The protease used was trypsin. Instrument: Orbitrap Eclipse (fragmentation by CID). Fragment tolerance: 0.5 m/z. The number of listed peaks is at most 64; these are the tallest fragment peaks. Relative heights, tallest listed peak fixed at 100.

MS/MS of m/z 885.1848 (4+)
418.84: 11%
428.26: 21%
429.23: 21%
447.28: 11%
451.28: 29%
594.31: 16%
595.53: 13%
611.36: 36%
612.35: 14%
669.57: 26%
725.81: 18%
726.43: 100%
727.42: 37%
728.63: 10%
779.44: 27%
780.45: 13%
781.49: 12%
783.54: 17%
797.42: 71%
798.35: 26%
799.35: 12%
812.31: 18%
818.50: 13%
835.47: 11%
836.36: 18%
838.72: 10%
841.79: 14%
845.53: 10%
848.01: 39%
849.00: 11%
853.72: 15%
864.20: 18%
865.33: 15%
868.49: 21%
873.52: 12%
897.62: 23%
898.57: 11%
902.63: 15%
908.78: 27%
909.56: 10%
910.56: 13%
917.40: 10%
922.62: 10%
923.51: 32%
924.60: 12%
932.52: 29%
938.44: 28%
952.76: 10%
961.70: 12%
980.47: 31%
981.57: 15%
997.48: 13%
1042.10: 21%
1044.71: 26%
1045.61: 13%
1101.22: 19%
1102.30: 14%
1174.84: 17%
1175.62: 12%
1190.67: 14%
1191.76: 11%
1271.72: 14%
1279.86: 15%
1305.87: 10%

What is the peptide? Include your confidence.
(tmtpro)-AAFGQGSGPIM(ox)LDEVQC(cam)TGTEASLADC(cam)K(tmtpro), secure

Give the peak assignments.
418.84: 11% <n/a>
428.26: 21% <n/a>
429.23: 21% <n/a>
447.28: 11% <b2+>
451.28: 29% <y1+>
594.31: 16% <b3+>
595.53: 13% <n/a>
611.36: 36% <y2+>
612.35: 14% <y2+ isotope>
669.57: 26% <n/a>
725.81: 18% <n/a>
726.43: 100% <y3+>
727.42: 37% <y3+ isotope>
728.63: 10% <n/a>
779.44: 27% <b5+>
780.45: 13% <b5+ isotope>
781.49: 12% <n/a>
783.54: 17% <n/a>
797.42: 71% <y4+>
798.35: 26% <y4+ isotope>
799.35: 12% <n/a>
812.31: 18% <n/a>
818.50: 13% <n/a>
835.47: 11% <n/a>
836.36: 18% <b6+>
838.72: 10% <n/a>
841.79: 14% <n/a>
845.53: 10% <n/a>
848.01: 39% <b14++>
849.00: 11% <n/a>
853.72: 15% <n/a>
864.20: 18% <n/a>
865.33: 15% <n/a>
868.49: 21% <n/a>
873.52: 12% <n/a>
897.62: 23% <b15++>
898.57: 11% <n/a>
902.63: 15% <n/a>
908.78: 27% <n/a>
909.56: 10% <n/a>
910.56: 13% <y5+>
917.40: 10% <n/a>
922.62: 10% <y14++>
923.51: 32% <b7+>
924.60: 12% <b7+ isotope>
932.52: 29% <n/a>
938.44: 28% <n/a>
952.76: 10% <n/a>
961.70: 12% <b16++>
980.47: 31% <b8+>
981.57: 15% <b8+ isotope>
997.48: 13% <y6+>
1042.10: 21% <n/a>
1044.71: 26% <y16++>
1045.61: 13% <n/a>
1101.22: 19% <y17++>
1102.30: 14% <n/a>
1174.84: 17% <y18++>
1175.62: 12% <n/a>
1190.67: 14% <b10+>
1191.76: 11% <b10+ isotope>
1271.72: 14% <n/a>
1279.86: 15% <y20++>
1305.87: 10% <n/a>